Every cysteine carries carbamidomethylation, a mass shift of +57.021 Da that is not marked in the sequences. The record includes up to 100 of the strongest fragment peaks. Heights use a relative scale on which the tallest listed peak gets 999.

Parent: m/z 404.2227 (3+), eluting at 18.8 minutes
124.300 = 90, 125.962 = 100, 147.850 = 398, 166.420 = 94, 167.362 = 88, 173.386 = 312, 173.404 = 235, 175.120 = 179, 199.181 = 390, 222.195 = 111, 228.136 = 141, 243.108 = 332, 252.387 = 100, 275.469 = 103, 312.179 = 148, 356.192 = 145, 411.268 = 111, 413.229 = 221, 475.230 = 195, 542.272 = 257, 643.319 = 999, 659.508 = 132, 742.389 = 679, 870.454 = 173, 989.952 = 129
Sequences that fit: {"ILNQVTETHR": 0.98}
Elemental formula: C51H87N17O17; Theoretical neutral mass: 1209.6466 Da; Backbone bonds with an ion: 7 of 9; From protein: NAD dependent epimerase/dehydratase family protein (FEAC_10160, A0A0D8FYD1); Residues: 271-280; Protein's organism: Ferrimicrobium acidiphilum; Neutral mass: 1209.646 Da; Order not shown by the fragments: I1-N3
Assignments:
m/z 175.120: y1
m/z 312.179: y2
m/z 413.229: y3
m/z 542.272: y4
m/z 643.319: y5
m/z 742.389: y6
m/z 870.454: y7
m/z 199.181: a2
m/z 228.136: internal-LN
m/z 356.192: internal-LNQ

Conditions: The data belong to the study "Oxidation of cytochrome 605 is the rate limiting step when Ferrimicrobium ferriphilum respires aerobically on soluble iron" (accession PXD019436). The sample was prepared from Ferrimicrobium acidiphilum DSM 19497. Conditions of this sample: run type: fraction series; strain: DSM 19497; material: cells; fraction: basic reverse phase fraction 09. Proteolytic enzyme: trypsin. For these measurements the instrument was Orbitrap Fusion and fragmentation was done by HCD.